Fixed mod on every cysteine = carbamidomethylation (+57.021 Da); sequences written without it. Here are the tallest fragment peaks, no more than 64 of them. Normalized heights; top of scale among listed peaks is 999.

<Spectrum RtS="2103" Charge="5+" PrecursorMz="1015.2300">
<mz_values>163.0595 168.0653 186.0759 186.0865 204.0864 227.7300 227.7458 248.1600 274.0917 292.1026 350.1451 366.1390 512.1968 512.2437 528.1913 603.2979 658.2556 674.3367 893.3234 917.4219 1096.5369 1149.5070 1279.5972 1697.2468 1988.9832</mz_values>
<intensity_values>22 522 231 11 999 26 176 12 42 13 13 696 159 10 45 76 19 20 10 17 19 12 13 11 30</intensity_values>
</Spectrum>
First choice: AVISLLN(HexNAc6Hex7Fuc1NeuAc2)ETMNEAPEETK at M+2 (probable, 90%)
Mods: an N-glycan of composition HexNAc6Hex7Fuc1NeuAc2 on N7 | Molecular formula: C202H333N29O117S | Monoisotopic mass: 5069.0720 Da | Bonds covered: 5 of 17 | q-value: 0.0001 | Stretches of unproven order: A1-E8, T9-M10, N11-E12, P14-E16, T17-K18
Fragment ions: 168.0653 (ox HexNAc-2H2O), 186.0759 (ox HexNAc-H2O), 204.0864 (ox HexNAc), 248.1600 (y2), 274.0917 (ox NeuAc-H2O), 292.1026 (ox NeuAc), 366.1390 (ox HexHexNAc), 512.1968 (ox HexHexNAcFuc), 512.2437 (Y3(5+)), 528.1913 (ox Hex2HexNAc), 603.2979 (y5), 674.3367 (y6), 917.4219 (y8), 1096.5369 (Y1(2+)), 1149.5070 (y10), 1988.9832 (Y0)

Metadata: The protein sample was treated with trypsin for digestion. These are HCD spectra.